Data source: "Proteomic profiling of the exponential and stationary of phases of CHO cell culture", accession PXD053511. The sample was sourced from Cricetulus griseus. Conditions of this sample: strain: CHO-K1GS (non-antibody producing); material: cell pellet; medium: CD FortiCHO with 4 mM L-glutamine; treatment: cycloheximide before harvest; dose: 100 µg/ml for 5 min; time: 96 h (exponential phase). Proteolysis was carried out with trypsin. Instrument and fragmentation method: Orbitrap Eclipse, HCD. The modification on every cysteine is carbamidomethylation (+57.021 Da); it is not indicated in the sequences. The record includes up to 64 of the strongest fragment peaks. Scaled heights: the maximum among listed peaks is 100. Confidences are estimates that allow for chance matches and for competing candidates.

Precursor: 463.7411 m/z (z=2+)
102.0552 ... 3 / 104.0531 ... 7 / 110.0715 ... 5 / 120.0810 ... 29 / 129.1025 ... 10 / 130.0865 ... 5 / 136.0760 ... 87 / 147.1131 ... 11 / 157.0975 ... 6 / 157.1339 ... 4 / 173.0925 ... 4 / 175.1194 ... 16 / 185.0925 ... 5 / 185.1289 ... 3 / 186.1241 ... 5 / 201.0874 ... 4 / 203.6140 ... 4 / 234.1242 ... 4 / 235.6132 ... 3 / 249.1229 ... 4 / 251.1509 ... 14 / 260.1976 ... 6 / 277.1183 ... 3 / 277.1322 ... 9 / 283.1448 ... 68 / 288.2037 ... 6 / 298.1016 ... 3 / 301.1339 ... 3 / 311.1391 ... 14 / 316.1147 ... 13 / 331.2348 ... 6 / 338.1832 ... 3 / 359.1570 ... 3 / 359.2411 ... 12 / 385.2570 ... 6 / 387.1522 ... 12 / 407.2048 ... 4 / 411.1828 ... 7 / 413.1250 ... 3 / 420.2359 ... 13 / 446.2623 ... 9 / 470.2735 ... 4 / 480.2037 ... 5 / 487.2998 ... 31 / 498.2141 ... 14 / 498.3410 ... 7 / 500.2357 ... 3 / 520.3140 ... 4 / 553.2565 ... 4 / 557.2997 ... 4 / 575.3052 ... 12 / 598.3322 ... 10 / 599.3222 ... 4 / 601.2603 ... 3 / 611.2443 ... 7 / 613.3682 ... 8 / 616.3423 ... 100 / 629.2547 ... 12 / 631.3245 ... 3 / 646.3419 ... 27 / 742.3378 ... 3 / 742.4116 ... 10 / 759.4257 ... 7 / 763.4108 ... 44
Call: YFEQALR (99%)
Modified residues: none
Elemental formula: C43H63N11O12
Monoisotopic mass: 925.4658 Da
Error: +2.0 ppm
Intensity explained: 58%
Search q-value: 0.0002
Stretches of unproven order: none
Peak identities:
- Imm-E, 102.0552
- Imm-F, 120.0810
- Imm-Y, 136.0760
- int AL-28, 157.1339
- y1, 175.1194
- int AL, 185.1289
- int FE-28, 249.1229
- int FE, 277.1183
- a2, 283.1448
- y2, 288.2037
- b2, 311.1391
- y3, 359.2411
- y4-17, 470.2735
- y4, 487.2998
- y5-18, 598.3322
- y5-17, 599.3222
- y5, 616.3423
- y6, 763.4108
Likely co-fragmented peptide: LHCSMLAEDAIK (3+), giving y1 147.1131, b2 251.1509, y2 260.1976, y3 331.2348, b3 411.1828, y4 446.2623, b4 498.2141, y5 575.3052, b5 629.2547, y6 646.3419, b6 742.3378, y7 759.4257